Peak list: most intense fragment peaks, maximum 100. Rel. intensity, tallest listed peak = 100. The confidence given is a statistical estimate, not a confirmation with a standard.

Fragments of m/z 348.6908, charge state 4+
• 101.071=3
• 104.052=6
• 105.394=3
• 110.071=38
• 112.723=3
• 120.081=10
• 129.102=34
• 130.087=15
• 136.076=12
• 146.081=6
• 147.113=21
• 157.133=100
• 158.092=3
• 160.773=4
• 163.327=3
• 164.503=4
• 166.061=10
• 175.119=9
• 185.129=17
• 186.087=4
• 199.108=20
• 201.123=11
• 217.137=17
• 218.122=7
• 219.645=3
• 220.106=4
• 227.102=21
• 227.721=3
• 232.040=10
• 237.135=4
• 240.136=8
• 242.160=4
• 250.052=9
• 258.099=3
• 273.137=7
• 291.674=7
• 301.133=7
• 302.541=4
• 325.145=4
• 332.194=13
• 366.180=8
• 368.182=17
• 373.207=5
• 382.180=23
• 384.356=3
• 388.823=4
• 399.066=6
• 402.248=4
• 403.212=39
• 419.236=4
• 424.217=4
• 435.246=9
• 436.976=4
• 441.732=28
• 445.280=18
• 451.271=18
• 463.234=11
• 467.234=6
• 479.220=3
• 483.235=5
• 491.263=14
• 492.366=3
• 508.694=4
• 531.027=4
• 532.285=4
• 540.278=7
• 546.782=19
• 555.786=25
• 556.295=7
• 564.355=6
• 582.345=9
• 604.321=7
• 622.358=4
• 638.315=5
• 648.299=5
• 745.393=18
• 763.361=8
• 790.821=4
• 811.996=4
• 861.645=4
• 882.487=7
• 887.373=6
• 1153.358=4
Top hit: ALPEVHYHLGQK
Estimated confidence: almost certain
PTMs: none; Elemental formula: C64H98N18O17; Calculated mass: 1390.7357 Da; Precursor mass error: -1.2 ppm; Organism: Homo sapiens; Measured neutral mass: 1390.734 Da
Ions assigned: immonium Q (101.071), immonium H (110.071), y1-H2O+ (129.102), y1-NH3+ (130.087), immonium Y (136.076), y1+ (147.113), a2+ (157.133), int. GQ-CO (158.092), b2+ (185.129), int. GQ (186.087), int. PE-CO (199.108), int. PE (227.102), int. VH (237.135), y5++ (291.674), y3+ (332.194), int. EVH (366.180), y6++ (373.207), y10+++ (403.212), y7++ (441.732), y4+ (445.280), y8++ (491.263), y9-H2O++ (546.782), y9++ (555.786), y5+ (582.345), y10++ (604.321), y6+ (745.393)

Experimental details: The origin of the sample is Homo sapiens. Peptides were produced with trypsin as the protease. The fragmentation method was HCD.